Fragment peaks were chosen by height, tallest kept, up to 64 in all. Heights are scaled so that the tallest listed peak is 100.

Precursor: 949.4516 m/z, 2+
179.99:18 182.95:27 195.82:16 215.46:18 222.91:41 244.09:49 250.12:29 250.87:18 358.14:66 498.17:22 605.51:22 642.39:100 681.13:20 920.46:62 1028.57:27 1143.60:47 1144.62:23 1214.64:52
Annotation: 642.39 y(5), 1028.57 y(9), 1143.60 y(10), 1214.64 y(11), 244.09 b(2), 358.14 b(3)
Assignment: NENYYADSEGLPELRK (90%)
Elemental formula: C82H124N22O30
Theoretical neutral mass: 1896.8854 Da
Intensity explained: 52%
Bonds covered: 6 of 15
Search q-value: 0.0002
Organism: Nitrososphaera viennensis
Precursor neutral mass: 1896.889 Da
Order not fixed by the main ion series: N1-E2, S8-L11, P12-K16

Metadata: The analysed material came from Nitrososphaera viennensis EN76. Sample details: strain: EN76; material: cells; treatment: copper limitation (TETA chelator); time: 13 days; extract: TRIzol protein extract. Protein digestion was performed with trypsin. Spectra were acquired on Q Exactive Plus. Fragments with a clear isotope pattern were recalculated as singly charged ions.